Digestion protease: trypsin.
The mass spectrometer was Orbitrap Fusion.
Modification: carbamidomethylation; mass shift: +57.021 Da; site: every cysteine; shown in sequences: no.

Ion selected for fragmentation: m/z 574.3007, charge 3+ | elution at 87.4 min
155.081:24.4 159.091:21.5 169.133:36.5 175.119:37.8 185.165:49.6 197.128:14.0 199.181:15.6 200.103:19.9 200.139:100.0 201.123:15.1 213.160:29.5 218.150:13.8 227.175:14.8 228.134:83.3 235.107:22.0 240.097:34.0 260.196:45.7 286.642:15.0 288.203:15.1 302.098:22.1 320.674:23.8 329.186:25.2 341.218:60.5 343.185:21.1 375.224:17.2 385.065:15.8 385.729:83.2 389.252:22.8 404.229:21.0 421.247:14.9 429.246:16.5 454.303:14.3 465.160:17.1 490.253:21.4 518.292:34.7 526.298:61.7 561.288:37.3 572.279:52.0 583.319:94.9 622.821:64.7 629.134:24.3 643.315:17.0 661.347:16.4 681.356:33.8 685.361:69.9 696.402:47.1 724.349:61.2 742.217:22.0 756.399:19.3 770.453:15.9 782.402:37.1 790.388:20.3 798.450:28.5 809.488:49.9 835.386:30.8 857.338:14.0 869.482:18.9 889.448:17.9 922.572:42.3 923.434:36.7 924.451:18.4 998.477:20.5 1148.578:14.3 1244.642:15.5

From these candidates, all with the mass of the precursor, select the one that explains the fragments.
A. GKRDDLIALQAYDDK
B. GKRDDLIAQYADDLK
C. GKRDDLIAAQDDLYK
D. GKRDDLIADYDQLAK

GKRDDLIAQYADDLK, option B.

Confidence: high
Interpreted peaks:
685.36 b6
724.35 y6
572.28 b5
260.20 y2
561.29 y5
835.39 y7-NH3
798.45 b7
302.10 internal ADD
490.25 y4
343.19 b6++
869.48 b8
375.22 y3
465.16 internal YADD
770.45 a7
286.64 b5++
Likely interfering peptide: IVATLGPASETYETIR/3 at m/z 574.31, with y1 175.12, b2 213.16, y2 288.20, y3 389.25, y4 518.29, y5 681.36, y6 782.40, y8 998.48